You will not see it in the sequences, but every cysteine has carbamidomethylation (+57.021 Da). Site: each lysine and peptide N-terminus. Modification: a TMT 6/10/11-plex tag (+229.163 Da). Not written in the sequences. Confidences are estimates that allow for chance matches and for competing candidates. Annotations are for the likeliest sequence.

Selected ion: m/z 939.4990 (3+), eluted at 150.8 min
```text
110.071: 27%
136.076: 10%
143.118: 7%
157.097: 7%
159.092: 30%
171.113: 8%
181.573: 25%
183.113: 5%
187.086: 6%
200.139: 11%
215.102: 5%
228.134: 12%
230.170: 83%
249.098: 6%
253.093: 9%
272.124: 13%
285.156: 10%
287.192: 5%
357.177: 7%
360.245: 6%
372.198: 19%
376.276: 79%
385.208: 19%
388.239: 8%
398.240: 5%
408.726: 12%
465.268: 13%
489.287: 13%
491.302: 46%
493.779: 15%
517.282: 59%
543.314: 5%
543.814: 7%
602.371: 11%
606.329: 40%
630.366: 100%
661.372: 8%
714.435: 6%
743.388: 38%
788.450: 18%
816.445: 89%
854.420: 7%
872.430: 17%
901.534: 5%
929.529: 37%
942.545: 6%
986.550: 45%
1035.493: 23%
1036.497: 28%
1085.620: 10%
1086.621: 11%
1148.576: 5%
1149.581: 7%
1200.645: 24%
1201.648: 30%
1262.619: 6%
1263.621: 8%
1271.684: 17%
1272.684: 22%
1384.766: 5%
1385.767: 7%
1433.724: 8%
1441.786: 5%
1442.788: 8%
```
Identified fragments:
110.071 immonium H
136.076 immonium Y
143.118 internal LG-CO
157.097 internal GV
159.092 immonium W
171.113 internal LG
200.139 internal LN-CO
215.102 internal VD
228.134 internal LN
230.170 whole tag
253.093 internal HD
272.124 internal GVD
285.156 internal GLN
287.192 b(1)
357.177 internal DALG
360.245 a(2)
372.198 y(4)(2+)
376.276 y(1)
385.208 internal LGVD
388.239 b(2)
398.240 internal LGLN
489.287 a(3)
491.302 y(2)
517.282 b(3)
602.371 a(4)
606.329 y(3)
630.366 b(4)
743.388 y(4)
788.450 a(5)
816.445 b(5)
854.420 y(5)-H2O
872.430 y(5)
901.534 a(6)
929.529 b(6)
986.550 b(7)
1035.493 y(6)
1036.497 y(6) isotope
1085.620 b(8)
1086.621 b(8) isotope
1148.576 y(7)
1149.581 y(7) isotope
1200.645 b(9)
1201.648 b(9) isotope
1262.619 y(8)
1263.621 y(8) isotope
1271.684 b(10)
1272.684 b(10) isotope
1384.766 b(11)
1385.767 b(11) isotope
1441.786 b(12)
1442.788 b(12) isotope
Proposed peptides: {"GTELWLGVDALGLNIYEHDDK": 0.99}
PTMs: only the fixed ones
Precursor error: -1.6 ppm
Matched intensity: 90%
Cleavages seen: 20 of 20
Protein's organism: Mus musculus
Measured neutral mass: 2815.475 Da

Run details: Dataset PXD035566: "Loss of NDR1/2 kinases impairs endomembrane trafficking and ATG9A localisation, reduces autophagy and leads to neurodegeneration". In terms of species, the sample is from Mus musculus. Digestion was done with trypsin. The instrument was Orbitrap Eclipse, and the fragmentation method was HCD.